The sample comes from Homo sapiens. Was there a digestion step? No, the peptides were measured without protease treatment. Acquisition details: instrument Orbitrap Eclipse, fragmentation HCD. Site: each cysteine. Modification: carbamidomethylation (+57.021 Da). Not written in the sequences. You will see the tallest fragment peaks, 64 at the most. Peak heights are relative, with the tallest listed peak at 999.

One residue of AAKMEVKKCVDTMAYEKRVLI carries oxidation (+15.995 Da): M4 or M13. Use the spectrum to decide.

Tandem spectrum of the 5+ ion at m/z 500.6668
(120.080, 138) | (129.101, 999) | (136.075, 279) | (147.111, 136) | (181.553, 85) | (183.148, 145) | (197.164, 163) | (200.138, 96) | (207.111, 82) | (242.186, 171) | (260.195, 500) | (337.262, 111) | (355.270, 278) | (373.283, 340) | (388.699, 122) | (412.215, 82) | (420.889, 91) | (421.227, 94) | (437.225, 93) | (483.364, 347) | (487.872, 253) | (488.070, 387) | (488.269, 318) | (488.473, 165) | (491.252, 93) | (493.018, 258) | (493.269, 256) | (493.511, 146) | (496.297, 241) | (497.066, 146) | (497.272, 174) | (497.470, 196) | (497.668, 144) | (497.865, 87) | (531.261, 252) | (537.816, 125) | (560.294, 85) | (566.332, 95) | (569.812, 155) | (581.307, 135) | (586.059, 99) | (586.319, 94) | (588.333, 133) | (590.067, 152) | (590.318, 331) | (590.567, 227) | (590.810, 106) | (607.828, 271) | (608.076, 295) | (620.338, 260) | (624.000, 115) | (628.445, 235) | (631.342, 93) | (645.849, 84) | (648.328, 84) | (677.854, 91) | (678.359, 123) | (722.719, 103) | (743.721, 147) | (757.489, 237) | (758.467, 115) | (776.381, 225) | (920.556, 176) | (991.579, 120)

The modification is on M13: AAKMEVKKCVDTM(ox)AYEKRVLI. b5 at 531.261, y9++ at 569.812 and y10++ at 620.338 will fit M13 but will not fit M4.

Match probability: 0.99
Fragment assignments:
136.08  Y immonium
420.89  b11+++
421.23  b11+++ 13C
496.30  y8++
497.07  precursor-H2O^5
497.27  precursor-NH3^5
497.47  precursor-NH3^5 13C
497.67  precursor-NH3^5 13C2
497.87  precursor-NH3^5 13C3
531.26  b5
537.82  y9-CH4SO++
569.81  y9++
581.31  y14+++
620.34  y10++
624.00  y15+++
628.45  y5
645.85  y11-CH4SO++
677.85  y11++
678.36  y11++ 13C
743.72  y18+++
757.49  y6
920.56  y7
991.58  y8